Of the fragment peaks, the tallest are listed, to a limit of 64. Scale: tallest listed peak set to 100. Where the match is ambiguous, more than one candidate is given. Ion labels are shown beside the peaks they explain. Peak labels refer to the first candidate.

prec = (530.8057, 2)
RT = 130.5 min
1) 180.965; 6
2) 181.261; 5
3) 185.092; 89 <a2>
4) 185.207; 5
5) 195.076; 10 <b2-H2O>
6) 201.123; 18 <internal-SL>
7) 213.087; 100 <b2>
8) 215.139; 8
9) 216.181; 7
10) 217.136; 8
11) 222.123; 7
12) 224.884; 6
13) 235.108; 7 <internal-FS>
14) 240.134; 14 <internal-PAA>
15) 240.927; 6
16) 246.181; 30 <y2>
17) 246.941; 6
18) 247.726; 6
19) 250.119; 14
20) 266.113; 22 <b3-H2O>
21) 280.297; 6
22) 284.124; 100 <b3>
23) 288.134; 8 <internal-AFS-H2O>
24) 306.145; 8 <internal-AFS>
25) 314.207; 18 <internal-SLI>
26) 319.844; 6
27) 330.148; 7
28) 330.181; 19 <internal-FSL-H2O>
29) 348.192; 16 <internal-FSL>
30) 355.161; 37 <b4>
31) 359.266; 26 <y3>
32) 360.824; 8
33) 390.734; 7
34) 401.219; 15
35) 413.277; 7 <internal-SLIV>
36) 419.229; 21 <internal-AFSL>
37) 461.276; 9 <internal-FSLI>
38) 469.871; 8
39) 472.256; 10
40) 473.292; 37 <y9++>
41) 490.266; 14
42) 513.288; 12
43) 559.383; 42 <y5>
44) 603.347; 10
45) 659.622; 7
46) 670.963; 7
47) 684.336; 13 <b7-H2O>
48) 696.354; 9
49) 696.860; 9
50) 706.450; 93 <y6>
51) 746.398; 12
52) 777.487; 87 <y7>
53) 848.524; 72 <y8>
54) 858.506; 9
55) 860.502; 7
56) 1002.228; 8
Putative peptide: DPAAFSLIVK [99%]
Calculated mass: 1059.5964 Da | Precursor mass error: +0.4 ppm | Matched intensity: 78% | Source protein: Large ribosomal subunit protein bL20 (rplT, Q8KAM7) | Location: 102-111 | Species: Chlorobaculum tepidum | Measured neutral mass: 1059.597 Da | Order not shown by the fragments: S6-L7, V9-K10

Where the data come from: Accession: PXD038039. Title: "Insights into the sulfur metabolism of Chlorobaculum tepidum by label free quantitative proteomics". Species of origin: Chlorobaculum tepidum TLS. Proteins were cut into peptides with trypsin. These are HCD spectra.